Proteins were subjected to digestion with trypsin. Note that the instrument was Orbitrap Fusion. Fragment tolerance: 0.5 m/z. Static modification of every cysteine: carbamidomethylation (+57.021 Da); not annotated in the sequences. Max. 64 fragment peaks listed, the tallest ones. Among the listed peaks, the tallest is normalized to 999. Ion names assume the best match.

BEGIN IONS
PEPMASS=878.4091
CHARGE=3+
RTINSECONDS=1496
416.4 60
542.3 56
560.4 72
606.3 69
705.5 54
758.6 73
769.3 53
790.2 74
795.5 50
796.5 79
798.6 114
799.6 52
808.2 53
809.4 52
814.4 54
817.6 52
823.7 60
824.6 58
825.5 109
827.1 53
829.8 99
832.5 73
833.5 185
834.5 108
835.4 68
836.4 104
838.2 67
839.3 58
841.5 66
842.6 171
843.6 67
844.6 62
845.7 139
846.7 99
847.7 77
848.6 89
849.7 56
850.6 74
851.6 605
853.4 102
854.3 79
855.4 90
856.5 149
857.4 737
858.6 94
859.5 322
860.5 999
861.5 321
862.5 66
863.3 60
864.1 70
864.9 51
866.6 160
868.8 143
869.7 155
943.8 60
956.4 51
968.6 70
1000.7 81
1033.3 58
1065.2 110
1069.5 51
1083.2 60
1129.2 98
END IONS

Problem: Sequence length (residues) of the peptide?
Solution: Residue count: 21.

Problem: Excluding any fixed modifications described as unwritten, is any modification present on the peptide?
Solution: Yes, list oxidation on M19 and oxidation on M20.

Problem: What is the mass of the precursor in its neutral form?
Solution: Neutral mass = 3 × (m/z − 1.00728) = 2632.205 Da.

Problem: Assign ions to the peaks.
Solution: [(833.5, "y6"), (796.5, "y13²⁺"), (1000.7, "y16²⁺"), (1065.2, "y17²⁺"), (1129.2, "y18²⁺"), (829.8, "y20³⁺"), (851.6, "b14²⁺"), (1083.2, "b18²⁺"), (842.6, "b14-H2O²⁺"), (834.5, "y6 M+1")]

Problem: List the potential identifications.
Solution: FTQKENFFLEDNTSVQVHM(+15.99)M(+15.99)R (0.99)

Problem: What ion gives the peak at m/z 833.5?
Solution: m/z 833.5 is labelled y6, which refers to the last 6 residues (QVHMMR), charge 1+.